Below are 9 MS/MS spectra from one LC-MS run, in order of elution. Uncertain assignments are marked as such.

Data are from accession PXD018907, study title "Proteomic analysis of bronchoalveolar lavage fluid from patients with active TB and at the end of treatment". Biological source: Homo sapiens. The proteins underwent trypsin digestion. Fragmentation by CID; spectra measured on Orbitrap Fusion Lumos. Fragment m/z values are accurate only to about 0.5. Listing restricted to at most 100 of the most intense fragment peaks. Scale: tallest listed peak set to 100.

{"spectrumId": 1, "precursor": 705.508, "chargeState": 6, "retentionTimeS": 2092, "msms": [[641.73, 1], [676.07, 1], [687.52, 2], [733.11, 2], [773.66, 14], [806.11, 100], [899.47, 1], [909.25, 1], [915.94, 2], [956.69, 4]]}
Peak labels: none made
Suggested sequence: unidentified

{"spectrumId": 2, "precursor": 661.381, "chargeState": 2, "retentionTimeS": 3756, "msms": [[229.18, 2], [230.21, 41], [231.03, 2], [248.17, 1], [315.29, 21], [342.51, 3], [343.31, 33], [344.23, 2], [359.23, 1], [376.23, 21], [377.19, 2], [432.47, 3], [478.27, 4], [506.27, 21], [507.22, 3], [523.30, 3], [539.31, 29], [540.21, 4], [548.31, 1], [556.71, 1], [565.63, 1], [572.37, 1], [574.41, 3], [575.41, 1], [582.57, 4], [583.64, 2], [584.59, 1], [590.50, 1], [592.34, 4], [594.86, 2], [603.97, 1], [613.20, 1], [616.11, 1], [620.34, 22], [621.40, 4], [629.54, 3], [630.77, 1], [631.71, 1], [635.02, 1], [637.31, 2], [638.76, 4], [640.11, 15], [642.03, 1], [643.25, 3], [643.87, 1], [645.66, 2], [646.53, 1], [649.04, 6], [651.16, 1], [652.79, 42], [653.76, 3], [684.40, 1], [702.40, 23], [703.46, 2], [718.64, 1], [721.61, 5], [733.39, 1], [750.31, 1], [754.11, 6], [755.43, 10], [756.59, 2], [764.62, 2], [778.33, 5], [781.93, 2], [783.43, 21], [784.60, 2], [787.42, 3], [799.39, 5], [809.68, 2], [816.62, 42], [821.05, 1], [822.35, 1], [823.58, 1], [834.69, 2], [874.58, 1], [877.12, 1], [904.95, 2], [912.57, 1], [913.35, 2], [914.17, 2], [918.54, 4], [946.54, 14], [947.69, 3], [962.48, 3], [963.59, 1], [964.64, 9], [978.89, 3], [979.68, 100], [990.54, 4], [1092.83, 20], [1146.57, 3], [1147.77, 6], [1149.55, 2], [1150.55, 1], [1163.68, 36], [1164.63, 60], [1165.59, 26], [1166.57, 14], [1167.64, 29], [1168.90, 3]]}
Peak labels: none made
Suggested sequence: unidentified

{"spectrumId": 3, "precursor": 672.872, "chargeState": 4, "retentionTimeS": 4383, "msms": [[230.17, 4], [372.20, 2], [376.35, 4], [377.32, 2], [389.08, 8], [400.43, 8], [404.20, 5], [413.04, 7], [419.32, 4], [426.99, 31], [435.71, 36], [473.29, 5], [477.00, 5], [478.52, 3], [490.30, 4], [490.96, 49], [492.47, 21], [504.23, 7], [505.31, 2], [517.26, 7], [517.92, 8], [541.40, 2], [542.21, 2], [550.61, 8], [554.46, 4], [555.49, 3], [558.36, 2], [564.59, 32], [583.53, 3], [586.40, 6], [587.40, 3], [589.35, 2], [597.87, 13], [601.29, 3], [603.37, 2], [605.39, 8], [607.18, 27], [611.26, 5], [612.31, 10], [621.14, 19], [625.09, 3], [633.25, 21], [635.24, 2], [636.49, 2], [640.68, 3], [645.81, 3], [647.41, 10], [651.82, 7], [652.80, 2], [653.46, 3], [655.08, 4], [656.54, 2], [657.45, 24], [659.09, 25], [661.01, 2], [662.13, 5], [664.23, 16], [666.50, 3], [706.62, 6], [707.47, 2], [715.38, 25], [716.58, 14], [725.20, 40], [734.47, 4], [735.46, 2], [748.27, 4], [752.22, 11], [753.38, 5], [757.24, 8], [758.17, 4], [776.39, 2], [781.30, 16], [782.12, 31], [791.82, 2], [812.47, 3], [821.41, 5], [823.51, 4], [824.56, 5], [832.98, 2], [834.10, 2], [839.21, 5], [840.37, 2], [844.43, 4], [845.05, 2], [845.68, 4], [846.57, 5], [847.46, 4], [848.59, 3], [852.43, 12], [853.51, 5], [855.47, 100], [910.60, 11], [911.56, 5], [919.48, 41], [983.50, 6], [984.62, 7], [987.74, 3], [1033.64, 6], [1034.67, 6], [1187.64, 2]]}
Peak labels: 419.32 y3, 389.08 y4++, 725.20 y10++, 781.30 y11++, 855.47 y12++, 919.48 y13++, 659.09 y14+++, 400.43 b2, 586.40 b3, 715.38 b4, 852.43 b5, 426.99 b5++, 490.96 b6++, 564.59 b7++, 621.14 b8++, 607.18 y13-H2O+++, 558.36 a3, 587.40 b3 iso1, 853.51 b5 iso1
Suggested sequence: [TMT6plex]-GIWEHQFLVQNTTEK[TMT6plex]PFR (very likely)

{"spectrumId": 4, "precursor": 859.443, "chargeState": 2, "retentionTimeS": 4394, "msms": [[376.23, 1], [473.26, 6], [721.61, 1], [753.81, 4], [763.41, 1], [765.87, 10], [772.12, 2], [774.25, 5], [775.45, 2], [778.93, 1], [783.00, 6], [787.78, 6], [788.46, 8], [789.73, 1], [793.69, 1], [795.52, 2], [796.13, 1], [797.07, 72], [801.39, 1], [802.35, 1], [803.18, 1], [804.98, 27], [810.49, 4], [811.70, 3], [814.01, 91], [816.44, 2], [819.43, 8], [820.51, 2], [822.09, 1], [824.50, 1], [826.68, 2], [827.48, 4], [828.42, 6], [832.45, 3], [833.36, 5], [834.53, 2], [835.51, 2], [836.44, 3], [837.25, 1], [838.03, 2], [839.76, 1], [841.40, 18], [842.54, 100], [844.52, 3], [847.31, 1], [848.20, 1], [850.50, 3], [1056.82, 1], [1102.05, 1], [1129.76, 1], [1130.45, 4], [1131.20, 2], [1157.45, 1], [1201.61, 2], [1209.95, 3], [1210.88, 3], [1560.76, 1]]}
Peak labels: none made
Suggested sequence: no peptide assigned

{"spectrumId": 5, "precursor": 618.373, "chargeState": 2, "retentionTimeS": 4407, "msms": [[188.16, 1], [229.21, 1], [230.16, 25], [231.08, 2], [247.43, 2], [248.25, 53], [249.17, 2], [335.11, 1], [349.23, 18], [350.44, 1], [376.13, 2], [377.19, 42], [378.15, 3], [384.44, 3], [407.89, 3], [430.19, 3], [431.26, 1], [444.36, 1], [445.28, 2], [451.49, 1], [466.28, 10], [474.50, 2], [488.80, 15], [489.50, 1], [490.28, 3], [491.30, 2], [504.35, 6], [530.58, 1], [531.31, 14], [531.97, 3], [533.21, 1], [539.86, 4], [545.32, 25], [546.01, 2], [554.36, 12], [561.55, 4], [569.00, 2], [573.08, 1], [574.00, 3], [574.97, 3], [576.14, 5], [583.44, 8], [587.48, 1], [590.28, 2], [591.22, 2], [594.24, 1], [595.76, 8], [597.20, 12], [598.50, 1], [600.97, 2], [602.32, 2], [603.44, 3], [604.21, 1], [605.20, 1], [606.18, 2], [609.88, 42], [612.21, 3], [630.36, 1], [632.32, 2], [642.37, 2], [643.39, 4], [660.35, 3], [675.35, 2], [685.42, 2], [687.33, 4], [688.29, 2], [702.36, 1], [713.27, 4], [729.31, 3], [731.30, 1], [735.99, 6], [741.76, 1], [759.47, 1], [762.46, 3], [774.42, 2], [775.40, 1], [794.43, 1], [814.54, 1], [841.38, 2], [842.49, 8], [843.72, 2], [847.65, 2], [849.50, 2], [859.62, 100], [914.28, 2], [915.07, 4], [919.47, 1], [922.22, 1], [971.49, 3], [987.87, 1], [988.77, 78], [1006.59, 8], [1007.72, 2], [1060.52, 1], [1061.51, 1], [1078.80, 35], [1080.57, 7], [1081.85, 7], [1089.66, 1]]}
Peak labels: none made
Suggested sequence: no peptide assigned

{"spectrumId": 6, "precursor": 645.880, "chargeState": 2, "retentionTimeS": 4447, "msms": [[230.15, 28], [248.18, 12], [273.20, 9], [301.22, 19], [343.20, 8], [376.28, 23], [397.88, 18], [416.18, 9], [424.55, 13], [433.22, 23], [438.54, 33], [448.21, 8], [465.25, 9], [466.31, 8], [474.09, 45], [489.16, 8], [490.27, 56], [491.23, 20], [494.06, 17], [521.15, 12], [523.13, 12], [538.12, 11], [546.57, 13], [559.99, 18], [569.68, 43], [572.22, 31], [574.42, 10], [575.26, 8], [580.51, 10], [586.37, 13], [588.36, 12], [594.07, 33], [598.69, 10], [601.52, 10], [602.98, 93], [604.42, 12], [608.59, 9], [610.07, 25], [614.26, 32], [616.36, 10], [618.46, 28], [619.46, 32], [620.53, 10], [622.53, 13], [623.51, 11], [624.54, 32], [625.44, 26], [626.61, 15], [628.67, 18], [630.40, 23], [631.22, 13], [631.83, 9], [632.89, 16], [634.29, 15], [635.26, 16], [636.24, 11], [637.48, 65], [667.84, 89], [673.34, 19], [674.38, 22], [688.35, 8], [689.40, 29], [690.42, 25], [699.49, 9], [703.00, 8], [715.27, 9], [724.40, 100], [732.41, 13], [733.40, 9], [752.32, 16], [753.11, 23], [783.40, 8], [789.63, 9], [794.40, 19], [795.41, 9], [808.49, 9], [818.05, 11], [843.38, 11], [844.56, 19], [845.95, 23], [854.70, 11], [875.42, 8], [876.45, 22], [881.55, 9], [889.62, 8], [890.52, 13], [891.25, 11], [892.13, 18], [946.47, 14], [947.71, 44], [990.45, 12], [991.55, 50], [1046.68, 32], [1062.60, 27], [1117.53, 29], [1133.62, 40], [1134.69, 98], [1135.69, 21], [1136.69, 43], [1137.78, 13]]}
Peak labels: none made
Suggested sequence: unassigned

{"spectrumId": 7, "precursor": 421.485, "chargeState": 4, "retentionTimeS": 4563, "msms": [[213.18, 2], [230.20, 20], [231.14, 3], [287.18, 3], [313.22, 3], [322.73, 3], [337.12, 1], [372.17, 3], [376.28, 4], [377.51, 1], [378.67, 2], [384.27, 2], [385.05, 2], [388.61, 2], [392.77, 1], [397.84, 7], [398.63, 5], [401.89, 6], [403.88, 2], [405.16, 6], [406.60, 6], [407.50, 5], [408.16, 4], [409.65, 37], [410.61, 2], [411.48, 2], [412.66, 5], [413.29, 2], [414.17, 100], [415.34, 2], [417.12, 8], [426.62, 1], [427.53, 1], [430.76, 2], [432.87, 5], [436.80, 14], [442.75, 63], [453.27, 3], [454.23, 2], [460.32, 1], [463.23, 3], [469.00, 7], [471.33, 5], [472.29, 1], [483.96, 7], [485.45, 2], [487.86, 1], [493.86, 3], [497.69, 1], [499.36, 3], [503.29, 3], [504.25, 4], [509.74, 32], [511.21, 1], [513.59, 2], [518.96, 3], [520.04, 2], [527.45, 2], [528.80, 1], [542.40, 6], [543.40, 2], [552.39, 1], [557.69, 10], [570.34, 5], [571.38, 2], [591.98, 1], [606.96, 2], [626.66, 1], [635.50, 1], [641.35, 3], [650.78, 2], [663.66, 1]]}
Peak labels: none made
Suggested sequence: no reliable match

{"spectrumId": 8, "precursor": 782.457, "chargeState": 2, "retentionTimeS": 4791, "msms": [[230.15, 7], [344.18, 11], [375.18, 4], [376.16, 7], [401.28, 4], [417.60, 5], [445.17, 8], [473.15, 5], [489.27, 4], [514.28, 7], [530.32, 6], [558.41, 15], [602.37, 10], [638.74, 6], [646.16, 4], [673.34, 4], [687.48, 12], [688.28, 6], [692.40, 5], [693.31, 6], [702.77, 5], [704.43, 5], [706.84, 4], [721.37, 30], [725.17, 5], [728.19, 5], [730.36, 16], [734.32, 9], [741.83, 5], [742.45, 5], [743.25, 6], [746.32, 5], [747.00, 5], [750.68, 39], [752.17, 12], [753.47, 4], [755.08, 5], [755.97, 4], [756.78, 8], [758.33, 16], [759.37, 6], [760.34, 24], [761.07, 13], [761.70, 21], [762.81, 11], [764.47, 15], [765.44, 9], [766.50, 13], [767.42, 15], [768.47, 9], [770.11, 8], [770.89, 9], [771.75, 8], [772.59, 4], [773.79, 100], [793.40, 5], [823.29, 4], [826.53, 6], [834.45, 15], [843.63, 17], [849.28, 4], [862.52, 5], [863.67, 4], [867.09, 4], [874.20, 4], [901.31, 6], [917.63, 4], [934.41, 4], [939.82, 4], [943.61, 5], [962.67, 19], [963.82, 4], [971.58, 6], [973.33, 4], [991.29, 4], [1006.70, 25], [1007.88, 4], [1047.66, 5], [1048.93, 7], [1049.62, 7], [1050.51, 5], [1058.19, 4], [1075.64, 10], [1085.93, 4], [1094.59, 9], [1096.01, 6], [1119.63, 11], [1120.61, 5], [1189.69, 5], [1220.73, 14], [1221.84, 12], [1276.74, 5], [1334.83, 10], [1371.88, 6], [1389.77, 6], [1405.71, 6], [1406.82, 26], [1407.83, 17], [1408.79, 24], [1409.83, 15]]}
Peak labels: none made
Suggested sequence: not identified

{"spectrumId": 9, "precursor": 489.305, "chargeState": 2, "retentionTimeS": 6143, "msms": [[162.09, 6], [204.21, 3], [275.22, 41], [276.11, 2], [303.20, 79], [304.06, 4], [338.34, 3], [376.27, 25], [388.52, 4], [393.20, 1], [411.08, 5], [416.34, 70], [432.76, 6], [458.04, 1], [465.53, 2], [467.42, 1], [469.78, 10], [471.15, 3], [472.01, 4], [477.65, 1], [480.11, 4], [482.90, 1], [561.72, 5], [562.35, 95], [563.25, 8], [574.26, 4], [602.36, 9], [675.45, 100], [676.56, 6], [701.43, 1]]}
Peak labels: none made
Suggested sequence: none found